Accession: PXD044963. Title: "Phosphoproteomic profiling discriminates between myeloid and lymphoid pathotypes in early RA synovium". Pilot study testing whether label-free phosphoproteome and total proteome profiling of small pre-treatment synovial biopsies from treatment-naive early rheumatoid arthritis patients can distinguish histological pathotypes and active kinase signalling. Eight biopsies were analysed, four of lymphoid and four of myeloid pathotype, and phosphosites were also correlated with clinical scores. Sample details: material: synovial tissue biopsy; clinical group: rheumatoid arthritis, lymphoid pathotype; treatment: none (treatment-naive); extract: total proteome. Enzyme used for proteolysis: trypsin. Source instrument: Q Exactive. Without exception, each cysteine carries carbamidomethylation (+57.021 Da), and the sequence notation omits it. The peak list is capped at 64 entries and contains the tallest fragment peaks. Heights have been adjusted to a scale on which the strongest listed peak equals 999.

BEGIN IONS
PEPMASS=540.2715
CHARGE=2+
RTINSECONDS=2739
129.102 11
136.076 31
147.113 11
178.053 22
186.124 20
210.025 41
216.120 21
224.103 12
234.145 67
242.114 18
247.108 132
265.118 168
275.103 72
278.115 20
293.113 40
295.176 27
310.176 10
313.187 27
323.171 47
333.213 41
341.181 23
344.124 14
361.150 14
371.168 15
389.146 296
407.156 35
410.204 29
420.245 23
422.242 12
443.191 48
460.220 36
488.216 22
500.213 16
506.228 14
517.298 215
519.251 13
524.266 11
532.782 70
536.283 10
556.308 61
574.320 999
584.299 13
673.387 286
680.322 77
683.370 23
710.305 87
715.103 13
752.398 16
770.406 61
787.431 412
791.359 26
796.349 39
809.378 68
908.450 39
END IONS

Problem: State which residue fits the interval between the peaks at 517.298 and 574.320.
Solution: Peak-to-peak difference 57.022; matches glycine (G), residue mass 57.021.

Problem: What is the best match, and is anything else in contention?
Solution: Q[Deamidated]YNVGPSVSK
Probability correct: 99%

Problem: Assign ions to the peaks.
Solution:
* 574.320 = y6
* 787.431 = y8
* 389.146 = b3-H2O
* 673.387 = y7
* 517.298 = y5
* 265.118 = a2
* 275.103 = b2-H2O
* 234.145 = y2
* 770.406 = y8-NH3
* 556.308 = y6-H2O
* 333.213 = y3
* 293.113 = b2
* 407.156 = b3
* 136.076 = imm(Y)
* 341.181 = internal VGPS
* 420.245 = y4
* 488.216 = b4-H2O
* 278.115 = internal YN
* 242.114 = internal GPS
* 506.228 = b4
* 224.103 = internal GPS-H2O
* 147.113 = y1
* 129.102 = y1-H2O

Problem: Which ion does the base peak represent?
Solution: The peak at m/z 574.320 is y6: the last 6 residues (GPSVSK), charge 1+.

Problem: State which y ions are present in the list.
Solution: y1, y2, y3, y4, y5, y6, y7 and y8.

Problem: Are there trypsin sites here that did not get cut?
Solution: No site was missed.

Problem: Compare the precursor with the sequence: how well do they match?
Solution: The m/z should be 540.2720 in theory, so the error is -1.0 ppm.